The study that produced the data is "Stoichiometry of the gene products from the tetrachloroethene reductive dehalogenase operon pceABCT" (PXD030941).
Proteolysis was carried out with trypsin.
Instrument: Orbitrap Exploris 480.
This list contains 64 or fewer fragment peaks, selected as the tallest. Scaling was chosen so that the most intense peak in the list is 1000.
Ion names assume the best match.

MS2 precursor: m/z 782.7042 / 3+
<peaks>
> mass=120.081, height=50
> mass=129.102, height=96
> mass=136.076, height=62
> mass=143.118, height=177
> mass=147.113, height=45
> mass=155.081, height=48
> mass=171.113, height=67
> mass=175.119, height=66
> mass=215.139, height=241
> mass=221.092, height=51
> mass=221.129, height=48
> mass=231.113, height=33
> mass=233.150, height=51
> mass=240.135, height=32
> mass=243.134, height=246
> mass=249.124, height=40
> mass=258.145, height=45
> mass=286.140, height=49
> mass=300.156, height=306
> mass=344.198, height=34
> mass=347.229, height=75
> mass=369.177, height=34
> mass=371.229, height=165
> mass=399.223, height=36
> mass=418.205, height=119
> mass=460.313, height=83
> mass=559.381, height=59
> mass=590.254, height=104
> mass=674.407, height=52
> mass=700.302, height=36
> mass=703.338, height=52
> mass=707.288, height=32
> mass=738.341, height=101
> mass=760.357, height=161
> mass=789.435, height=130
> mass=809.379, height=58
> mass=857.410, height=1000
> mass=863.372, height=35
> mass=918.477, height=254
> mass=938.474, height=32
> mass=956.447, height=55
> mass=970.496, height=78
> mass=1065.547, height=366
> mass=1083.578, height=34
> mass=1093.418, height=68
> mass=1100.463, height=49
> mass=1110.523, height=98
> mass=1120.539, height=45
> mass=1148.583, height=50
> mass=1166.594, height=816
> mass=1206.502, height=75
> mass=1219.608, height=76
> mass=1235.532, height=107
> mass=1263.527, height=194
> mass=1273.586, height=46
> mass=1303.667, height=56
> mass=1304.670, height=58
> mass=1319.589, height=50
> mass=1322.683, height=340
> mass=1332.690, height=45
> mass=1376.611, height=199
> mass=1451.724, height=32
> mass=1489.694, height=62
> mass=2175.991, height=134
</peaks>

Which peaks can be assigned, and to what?
175.119 → y1
418.205 → y4
590.254 → y6
703.338 → y7
760.357 → y8
857.410 → y9
970.496 → y10
1083.578 → y11
1303.667 → y13
2175.991 → y20
171.113 → b2
286.140 → b3
1100.463 → b10
1263.527 → b11
1376.611 → b12
1489.694 → b13
956.447 → b18-NH3^2
143.118 → a2
258.145 → a3
1235.532 → a11
136.076 → immonium Y
1304.670 → y13 isotope

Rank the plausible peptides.
AVDDYLNDHGYIIPGLGDAGDR
How sure: confident
Other possibilities: -

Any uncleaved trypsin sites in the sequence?
No site was missed.